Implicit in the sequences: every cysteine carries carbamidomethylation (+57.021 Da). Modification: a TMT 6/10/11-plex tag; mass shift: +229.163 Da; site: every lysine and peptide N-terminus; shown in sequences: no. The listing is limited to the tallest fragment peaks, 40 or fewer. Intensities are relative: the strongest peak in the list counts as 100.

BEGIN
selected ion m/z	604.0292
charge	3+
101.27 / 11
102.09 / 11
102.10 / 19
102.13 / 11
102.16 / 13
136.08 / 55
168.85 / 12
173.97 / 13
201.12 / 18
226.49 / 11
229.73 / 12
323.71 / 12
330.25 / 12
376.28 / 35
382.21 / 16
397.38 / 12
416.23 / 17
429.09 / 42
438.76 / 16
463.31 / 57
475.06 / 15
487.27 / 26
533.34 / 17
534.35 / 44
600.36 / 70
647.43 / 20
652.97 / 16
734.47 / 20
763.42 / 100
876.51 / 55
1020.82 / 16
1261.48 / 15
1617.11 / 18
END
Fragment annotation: 376.28 y1 +K, 463.31 y2 +S, 534.35 y3 +A, 647.43 y4 +L, 734.47 y5 +S, 416.23 b2 +DA, 487.27 b3 +A, 600.36 b4 +I, 763.42 b5 +Y, 876.51 b6 +L, 201.12 VT internal, 136.08 imm Y
Best candidate: DAAIYLVTSLASK
How sure: confident
Other possibilities: none close
Chemical formula: C77[13C]8H142N16[15N]2O24; Theoretical neutral mass: 1809.0653 Da; Error: +0.2 ppm; Bond coverage: 10 of 12; Organism: Rattus norvegicus; Order taken from the database: D1-A2, V7-T8

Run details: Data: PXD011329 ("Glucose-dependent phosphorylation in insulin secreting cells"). The sample is from Rattus norvegicus. Sample details: strain: INS-1E; material: cell lysate; medium: Krebs-Ringer bicarbonate HEPES buffer; multiplexed conditions: high glucose 16.7 mM and low glucose 2.5 mM at 5, 30 and 60 min. Proteolytic enzyme: trypsin. The peptides were measured on LTQ Orbitrap Elite.